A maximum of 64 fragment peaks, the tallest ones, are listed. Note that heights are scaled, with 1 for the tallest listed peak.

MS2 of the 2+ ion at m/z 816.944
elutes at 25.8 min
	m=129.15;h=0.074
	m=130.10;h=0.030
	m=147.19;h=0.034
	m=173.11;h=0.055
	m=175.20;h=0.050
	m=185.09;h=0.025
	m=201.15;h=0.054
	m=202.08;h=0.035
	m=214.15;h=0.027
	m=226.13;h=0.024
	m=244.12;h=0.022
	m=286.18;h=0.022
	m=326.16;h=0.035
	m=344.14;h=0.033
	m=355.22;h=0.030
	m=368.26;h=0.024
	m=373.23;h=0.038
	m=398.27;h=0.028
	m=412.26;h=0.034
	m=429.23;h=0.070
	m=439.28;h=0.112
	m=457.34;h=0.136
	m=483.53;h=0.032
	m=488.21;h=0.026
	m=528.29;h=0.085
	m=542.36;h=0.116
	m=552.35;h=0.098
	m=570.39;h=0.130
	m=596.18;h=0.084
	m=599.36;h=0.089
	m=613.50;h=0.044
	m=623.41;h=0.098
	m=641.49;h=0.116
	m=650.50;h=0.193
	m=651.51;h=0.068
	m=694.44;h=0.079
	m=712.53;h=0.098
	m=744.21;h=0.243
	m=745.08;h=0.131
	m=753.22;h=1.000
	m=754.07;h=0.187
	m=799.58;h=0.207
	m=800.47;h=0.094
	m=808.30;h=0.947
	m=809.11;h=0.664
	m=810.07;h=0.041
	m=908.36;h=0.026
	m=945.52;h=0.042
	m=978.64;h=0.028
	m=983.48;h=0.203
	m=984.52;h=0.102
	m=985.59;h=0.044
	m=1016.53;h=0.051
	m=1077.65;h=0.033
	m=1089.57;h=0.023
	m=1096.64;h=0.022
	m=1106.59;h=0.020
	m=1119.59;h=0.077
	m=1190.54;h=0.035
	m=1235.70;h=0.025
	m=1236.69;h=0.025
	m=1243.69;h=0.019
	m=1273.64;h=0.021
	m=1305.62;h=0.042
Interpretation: QLREQVNDLFSRK
Confidence in the match: very high
Alternative assignments: none close
PTMs: none
Intensity explained: 47%
Bond coverage: 8 of 12
Measured neutral mass: 1631.873 Da
Order taken from the database: L2-R3, V6-D8, S11-R12
Fragment annotation: {"y12^2": 753.22, "precursor-H2O^2": 808.30, "b12^2 or y12-H2O^2": 744.21, "b8": 983.48, "y5": 650.50, "b8 13C": 984.52, "y1-H2O": 129.15, "y5 13C": 651.51, "y3-NH3": 373.23, "y1": 147.19, "y8": 978.64, "b3": 398.27, "a2": 214.15, "y10": 1235.70, "y9-NH3": 1089.57, "y2-NH3": 286.18, "b9": 1096.64, "y9": 1106.59, "b10": 1243.69}

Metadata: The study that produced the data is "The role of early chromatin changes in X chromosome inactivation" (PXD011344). The biological material was derived from Mus musculus. The study examines the order of chromatin and transcription changes during X chromosome loss of activity, induced by doxycycline-driven Xist expression in female mouse embryonic stem cells. To find HDAC3 interaction partners, anti-FLAG immunoprecipitations from endogenously 3xFLAG-tagged HDAC3 cells were compared with untagged parental cells by label-free mass spectrometry, in five replicates each. Conditions of this sample: strain: TX1072 female embryonic stem cell line or derived clone; material: embryonic stem cell nuclear extract; extract: anti-FLAG immunoprecipitation, on-bead digest. Cleaved with trypsin. The measurements used Orbitrap Fusion as the mass spectrometer and HCD for fragmentation. The fragment scans are low resolution (about ±0.5 m/z).